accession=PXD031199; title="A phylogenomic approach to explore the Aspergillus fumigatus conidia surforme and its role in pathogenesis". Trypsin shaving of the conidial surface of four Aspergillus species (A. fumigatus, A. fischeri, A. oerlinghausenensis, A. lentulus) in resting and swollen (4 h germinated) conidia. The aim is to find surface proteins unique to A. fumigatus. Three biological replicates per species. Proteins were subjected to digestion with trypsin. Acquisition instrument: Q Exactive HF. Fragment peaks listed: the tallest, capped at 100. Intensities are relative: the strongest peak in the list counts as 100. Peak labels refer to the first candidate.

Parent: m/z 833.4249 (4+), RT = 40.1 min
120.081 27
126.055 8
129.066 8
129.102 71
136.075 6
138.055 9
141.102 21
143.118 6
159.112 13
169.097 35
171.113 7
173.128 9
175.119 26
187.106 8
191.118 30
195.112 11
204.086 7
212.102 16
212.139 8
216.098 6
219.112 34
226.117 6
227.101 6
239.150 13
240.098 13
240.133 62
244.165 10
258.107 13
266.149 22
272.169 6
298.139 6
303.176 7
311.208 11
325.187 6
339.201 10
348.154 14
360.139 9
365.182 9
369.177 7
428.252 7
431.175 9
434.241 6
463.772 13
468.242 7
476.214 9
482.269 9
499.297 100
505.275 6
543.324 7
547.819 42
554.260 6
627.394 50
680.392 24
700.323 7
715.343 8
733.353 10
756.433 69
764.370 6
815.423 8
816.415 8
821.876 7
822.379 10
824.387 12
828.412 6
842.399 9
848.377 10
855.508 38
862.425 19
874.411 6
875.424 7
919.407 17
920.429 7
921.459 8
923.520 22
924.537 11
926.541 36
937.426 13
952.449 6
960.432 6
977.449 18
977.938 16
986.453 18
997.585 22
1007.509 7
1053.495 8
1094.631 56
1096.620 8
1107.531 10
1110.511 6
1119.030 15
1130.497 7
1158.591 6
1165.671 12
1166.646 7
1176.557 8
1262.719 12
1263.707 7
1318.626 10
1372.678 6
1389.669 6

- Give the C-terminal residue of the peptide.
  R (arginine).

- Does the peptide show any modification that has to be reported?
  The answer is no.

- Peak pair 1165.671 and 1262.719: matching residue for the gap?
  Here the gap is 97.048, a match for proline (P) with its residue mass of 97.053.

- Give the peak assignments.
  m/z 499.297: y4
m/z 756.433: y6
m/z 240.133: int. APA
m/z 1094.631: y10
m/z 627.394: y5
m/z 547.819: y10²⁺
m/z 855.508: y7
m/z 926.541: y8
m/z 169.097: int. AP
m/z 219.112: b2
m/z 191.118: a2
m/z 120.081: F immonium
m/z 175.119: y1
m/z 680.392: y13²⁺
m/z 997.585: y9
m/z 266.149: int. PPA
m/z 141.102: int. AP-CO
m/z 986.453: b17²⁺
m/z 977.449: b17-H2O²⁺
m/z 919.407: b8
m/z 977.938: b17-NH3²⁺
m/z 212.102: int. PN
m/z 1119.030: b20²⁺
m/z 348.154: b3
m/z 240.098: int. EQ-H2O
m/z 463.772: y8²⁺
m/z 258.107: int. EQ
m/z 1262.719: y12
m/z 1165.671: y11
m/z 195.112: int. PP
m/z 848.377: b7
m/z 733.353: b6
m/z 339.201: int. PAAV
m/z 476.214: b4
m/z 482.269: y4-NH3
m/z 715.343: b6-H2O
m/z 303.176: y2
m/z 468.242: int. PAAVE
m/z 1130.497: b10
m/z 428.252: y7²⁺
m/z 171.113: int. AV
m/z 434.241: int. PPAPA
m/z 505.275: int. PPAPAA
m/z 325.187: int. PVQ
m/z 226.117: int. PQ
m/z 1110.511: b20-NH3²⁺
m/z 143.118: int. AV-CO

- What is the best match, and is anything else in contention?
  AFEQKEDAPNPQERTETPPAPAAVEKPVQR (almost certain)

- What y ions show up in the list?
  y1, y2, y4, y5, y6, y7, y8, y9, y10, y11, y12 and y13.

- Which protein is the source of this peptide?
  Actin cytoskeleton-regulatory complex protein SLA1 (ALT_9317, A0AAN4PTG1, Aspergillus lentulus), residues 745 to 774 (not unique: other genes encoding it, 2).

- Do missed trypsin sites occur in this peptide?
  Cleavage did not occur after K5 and R14; the total is 2.

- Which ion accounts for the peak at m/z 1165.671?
  Ion: y11. m/z: 1165.671. Corresponds to the last 11 residues (APAAVEKPVQR), charge 1+.